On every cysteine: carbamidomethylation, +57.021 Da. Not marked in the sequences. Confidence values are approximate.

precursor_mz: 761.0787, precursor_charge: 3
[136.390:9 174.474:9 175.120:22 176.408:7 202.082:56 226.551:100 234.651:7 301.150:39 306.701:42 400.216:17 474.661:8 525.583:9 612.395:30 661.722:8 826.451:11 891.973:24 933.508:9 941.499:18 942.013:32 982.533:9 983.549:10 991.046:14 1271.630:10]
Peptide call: SNVVVMAATNRPNSIDPALRR [highly likely]
PTMs: none
Matched intensity: 56%
Backbone bonds with an ion: 7 of 20
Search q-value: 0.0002
Order not fixed by the main ion series: S1-N2, A7-D16, P17-R20
Fragment matches: 175.120 [y1], 202.082 [b2], 301.150 [b3], 306.701 [y5^2+], 400.216 [b4], 612.395 [y5], 826.451 [y15^2+], 891.973 [y16^2+], 941.499 [y17^2+], 982.533 [y18-NH3^2+], 991.046 [y18^2+]

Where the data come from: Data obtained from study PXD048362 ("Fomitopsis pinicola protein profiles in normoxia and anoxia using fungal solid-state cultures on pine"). The sample originates from Fomitopsis pinicola. Digested with trypsin. Instrument for these spectra: Orbitrap Exploris 480.